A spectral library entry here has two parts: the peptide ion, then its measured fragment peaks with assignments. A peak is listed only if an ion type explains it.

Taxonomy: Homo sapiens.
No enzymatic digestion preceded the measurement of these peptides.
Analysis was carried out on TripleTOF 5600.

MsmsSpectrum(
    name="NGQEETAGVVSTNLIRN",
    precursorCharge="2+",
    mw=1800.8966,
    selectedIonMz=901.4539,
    peak_list={272.132: (0.20, "a3"), 283.104: (0.21, "b3-NH3"), 289.165: (0.32, "y2"), 300.131: (0.32, "b3"), 412.146: (0.14, "b4-NH3"), 429.176: (0.12, "b4"), 612.354: (0.11, "y5-NH3"), 629.368: (0.12, "y5"), 642.228: (0.11, "b6-NH3"), 712.294: (0.10, "b7-H2O"), 730.298: (0.11, "b7"), 730.413: (0.15, "y6"), 817.450: (0.50, "y7"), 899.500: (0.16, "y8-NH3"), 916.521: (0.41, "y8"), 985.464: (0.11, "b10"), 998.578: (0.13, "y9-NH3"), 1015.594: (0.26, "y9"), 1072.613: (1.00, "y10"), 1126.617: (0.11, "y11-NH3"), 1143.658: (0.49, "y11"), 1227.677: (0.10, "y12-NH3"), 1244.697: (0.29, "y12"), 1355.741: (0.12, "y13-H2O"), 1356.720: (0.10, "y13-NH3"), 1373.735: (0.11, "y13"), 1801.914: (0.18, "parent")}
)
Estimated probability: 99%

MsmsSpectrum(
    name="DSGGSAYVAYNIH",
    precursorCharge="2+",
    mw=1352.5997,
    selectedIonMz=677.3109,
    peak_list={110.071: (0.23, "imm H"), 136.076: (0.29, "imm Y"), 156.077: (0.50, "y1"), 175.070: (0.17, "a2"), 185.055: (0.24, "b2-H2O"), 203.066: (0.12, "b2"), 242.078: (0.28, "b3-H2O"), 269.162: (0.33, "y2"), 299.102: (0.10, "b4-H2O"), 317.113: (0.12, "b4"), 349.154: (0.19, "AYN internal"), 383.204: (0.29, "y3"), 386.129: (0.21, "b5-H2O"), 404.136: (0.12, "b5"), 448.222: (0.23, "VAYN internal"), 457.168: (0.16, "b6-H2O"), 462.238: (0.11, "AYNI internal"), 475.176: (0.24, "b6"), 546.273: (0.20, "y4"), 600.272: (0.11, "y5-NH3"), 617.309: (1.00, "y5"), 620.228: (0.16, "b7-H2O"), 638.235: (0.14, "b7"), 716.378: (0.57, "y6"), 737.313: (0.11, "b8"), 808.351: (0.09, "b9"), 879.446: (0.74, "y7"), 950.473: (0.32, "y8"), 1037.512: (0.24, "y9"), 1094.531: (0.11, "y10"), 1151.547: (0.11, "y11"), 1353.605: (0.14, "parent")}
)
Estimated probability: 99%

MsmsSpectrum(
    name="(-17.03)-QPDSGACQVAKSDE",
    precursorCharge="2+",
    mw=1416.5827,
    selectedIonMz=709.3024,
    peak_list={130.050: (0.22, "y1-H2O"), 148.059: (0.39, "y1"), 209.089: (0.85, "b2"), 324.119: (0.51, "b3"), 331.159: (0.37, "KSD internal"), 393.133: (0.29, "b4-H2O"), 402.198: (0.23, "AKSD internal"), 450.158: (1.00, "b5-H2O"), 468.171: (0.66, "b5"), 478.214: (0.51, "y4"), 539.207: (0.60, "b6"), 539.225: (0.52, "y11-NH3^2"), 549.256: (0.91, "y5"), 642.219: (0.23, "b7"), 648.323: (0.31, "y6"), 770.291: (0.24, "b8"), 869.349: (0.33, "b9"), 879.390: (0.39, "y8"), 940.397: (0.29, "b10"), 1007.447: (0.40, "y10"), 1192.466: (0.24, "y12-NH3"), 1270.520: (0.39, "b13"), 1417.598: (0.29, "parent")}
)
Estimated probability: 99%